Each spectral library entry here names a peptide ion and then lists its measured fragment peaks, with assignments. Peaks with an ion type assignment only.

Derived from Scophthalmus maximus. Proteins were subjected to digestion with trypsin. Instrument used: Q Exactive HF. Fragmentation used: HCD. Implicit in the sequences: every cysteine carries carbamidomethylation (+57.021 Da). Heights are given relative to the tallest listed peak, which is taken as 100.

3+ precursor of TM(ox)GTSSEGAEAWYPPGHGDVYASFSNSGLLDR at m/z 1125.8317
120.080	5	immonium F
136.076	11	immonium Y
159.092	9	immonium W
175.118	23	y1+
185.092	7	b2-CH4SO+
249.090	41	b2+
306.112	13	b3+
389.145	7	b4-H2O+
407.161	17	b4+
476.180	8	b5-H2O+
494.194	6	b5+
561.241	10	PPGHGD internal
660.372	28	y6+
692.254	5	b7-H2O+
710.276	6	b7+
820.305	6	b9-H2O+
861.443	6	y8+
946.454	6	y18++
967.374	7	b10+
974.402	5	b19++
985.981	6	y19-H2O++
986.465	9	y19-NH3++
994.978	100	y19++
1020.389	6	b11-H2O+
1038.421	11	b11+
1095.541	9	y10+
1120.166	7	p-NH3+++
1166.583	9	y11+
1169.542	7	y21++
1170.047	20	y21++ isotope
1224.490	10	b12+
1269.581	6	y23++
1270.086	16	y23++ isotope
1329.634	8	y12+
1369.515	10	b13-H2O+
1387.553	11	b13+
1388.565	13	b13+ isotope
1487.155	7	b29++
1555.705	6	y30-NH3++
1600.758	9	y15+
1601.757	15	y15+ isotope
1988.942	9	y19+
Match confidence: 0.99

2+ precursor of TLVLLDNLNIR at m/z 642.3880
175.120	29	y1+
187.144	88	a2+
215.139	100	b2+
288.203	10	y2+
314.208	38	b3+
409.279	5	b4-H2O+
427.293	12	b4+
515.331	6	y4+
629.376	20	y5+
744.398	47	y6+
857.484	58	y7+
970.569	63	y8+
1069.633	35	y9+
Match confidence: 0.99

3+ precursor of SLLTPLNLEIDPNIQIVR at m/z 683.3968
173.129	61	a2+
175.119	15	y1+
183.149	8	PL-CO internal
185.091	4	DP-CO internal
187.143	6	LT-CO internal
197.127	4	LT-H2O internal
200.139	4	LN-CO internal
201.123	48	b2+
211.142	8	PL internal
212.103	11	PN internal
213.086	5	DP internal
215.139	16	LT internal
228.132	8	LN internal
229.117	8	ID internal
243.134	8	LE internal
274.187	9	y2+
314.208	18	b3+
325.187	25	PLN internal
387.271	12	y3+
397.245	5	b4-H2O+
411.744	5	y7-NH3++
415.256	20	b4+
420.259	42	y7++
438.272	12	PLNL internal
469.256	3	y8-NH3++
477.773	5	y8++
515.331	28	y4+
525.306	3	y9-H2O++
567.313	23	PLNLE internal
628.412	19	y5+
680.401	7	PLNLEI internal
721.429	5	b7-H2O+
739.436	11	b7+
742.461	13	y6+
808.948	3	y14-NH3++
817.473	12	y14++
822.488	5	y7-NH3+
834.514	5	b8-H2O+
839.510	100	y7+
852.525	9	b8+
954.538	43	y8+
963.549	8	b9-H2O+
964.536	8	b9-NH3+
981.562	9	b9+
1067.620	25	y9+
1196.663	14	y10+
1309.749	4	y11+
1310.755	5	y11+ isotope
1423.785	5	y12+
Match confidence: 0.99

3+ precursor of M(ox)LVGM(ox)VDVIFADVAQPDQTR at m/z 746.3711
120.081	70	immonium F
143.118	4	VA-CO internal
171.113	3	VA internal
175.119	6	y1+
185.165	5	LV-CO internal
187.107	7	VD-CO internal
191.118	2	FA-CO internal
200.103	4	AQ internal
213.160	2	LV internal
215.102	4	VD internal
219.113	5	FA internal
233.132	5	a2+
233.165	4	IF-CO internal
261.127	6	b2+
261.161	4	IF internal
276.168	3	y2+
286.140	5	ADV internal
308.655	8	y5++
334.140	29	FAD internal
360.195	8	b3+
363.681	6	y6-H2O++
404.224	11	y3+
433.209	3	FADV internal
447.223	7	IFAD internal
564.253	4	b5+
599.284	5	y5-NH3+
616.305	100	y5+
663.321	7	b6+
714.354	2	b7-CH4SO+
726.358	4	y6-H2O+
727.337	8	y6-NH3+
730.381	3	y13++
744.364	36	y6+
778.348	15	b7+
798.375	6	y7-NH3+
813.416	7	b8-CH4SO+
815.401	64	y7+
849.420	5	a8+
877.416	37	b8+
914.465	11	y8+
926.499	8	b9-CH4SO+
962.511	3	a9+
972.496	2	b9-H2O+
990.502	50	b9+
1012.477	2	y9-NH3+
1029.495	23	y9+
1100.535	13	y10+
1137.577	6	b10+
1247.601	13	y11+
1323.632	13	b12+
Match confidence: 0.99

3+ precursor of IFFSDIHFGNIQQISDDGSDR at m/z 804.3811
110.071	31	immonium H
120.081	100	immonium F
175.119	32	y1+
183.114	8	IS-H2O internal
200.140	19	NI-CO internal
201.124	14	IS internal
228.134	12	NI internal
233.165	88	a2+
261.159	47	b2+
434.199	25	y4+
549.230	25	y5+
637.318	8	b11-H2O++
664.254	12	y6+
751.279	78	y7+
774.388	9	b13++
844.887	19	y15++
864.364	45	y8+
975.417	12	y9-NH3+
992.429	27	y9+
993.446	17	y18-H2O++
1002.449	16	y18++
1067.489	20	y19-NH3++
1075.995	44	y19++
1103.475	12	y10-NH3+
1120.506	9	y10+
1121.515	12	y10+ isotope
1149.533	16	y20++
1178.551	19	b10+
1291.649	18	b11+
1404.650	11	y13+
1419.687	17	b12+
Match confidence: 0.99